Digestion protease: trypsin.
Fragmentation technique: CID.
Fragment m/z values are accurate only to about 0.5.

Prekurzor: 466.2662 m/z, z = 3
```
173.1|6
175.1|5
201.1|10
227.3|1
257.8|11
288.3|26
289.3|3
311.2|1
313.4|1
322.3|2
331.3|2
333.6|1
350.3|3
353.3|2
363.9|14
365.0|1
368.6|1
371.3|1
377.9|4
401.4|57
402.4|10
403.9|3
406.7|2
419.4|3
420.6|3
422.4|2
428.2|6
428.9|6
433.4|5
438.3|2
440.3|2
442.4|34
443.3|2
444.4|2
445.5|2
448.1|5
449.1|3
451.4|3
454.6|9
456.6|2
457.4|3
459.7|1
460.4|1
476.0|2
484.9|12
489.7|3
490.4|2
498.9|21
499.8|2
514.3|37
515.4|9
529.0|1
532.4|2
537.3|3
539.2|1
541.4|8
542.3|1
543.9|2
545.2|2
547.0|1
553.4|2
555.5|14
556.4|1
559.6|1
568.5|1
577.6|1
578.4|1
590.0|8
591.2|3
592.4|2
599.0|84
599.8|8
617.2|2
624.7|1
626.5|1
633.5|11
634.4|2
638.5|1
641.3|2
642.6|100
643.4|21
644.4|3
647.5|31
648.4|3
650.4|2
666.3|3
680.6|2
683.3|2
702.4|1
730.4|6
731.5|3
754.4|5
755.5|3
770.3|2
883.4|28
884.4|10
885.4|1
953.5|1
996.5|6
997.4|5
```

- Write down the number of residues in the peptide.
  The peptide has 11 residues.

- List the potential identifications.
  * LSDKFYEILIR (99%)

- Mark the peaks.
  {"a2": 173.1, "y1": 175.1, "b2": 201.1, "y4²⁺": 257.8, "y2": 288.3, "b6²⁺": 377.9, "y3": 401.4, "y3 iso1": 402.4, "y6²⁺": 403.9, "b7²⁺": 442.4, "b8²⁺": 498.9, "y4": 514.3, "y4 iso1": 515.4, "y8²⁺": 541.4, "b9²⁺": 555.5, "y9-H2O²⁺": 590.0, "y9²⁺": 599.0, "y10-H2O²⁺": 633.5, "y10²⁺": 642.6, "b6": 754.4, "b6 iso1": 755.5, "b7": 883.4, "b7 iso1": 884.4, "b8": 996.5}

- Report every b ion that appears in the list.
  b2, b6, b7, b8 and b9.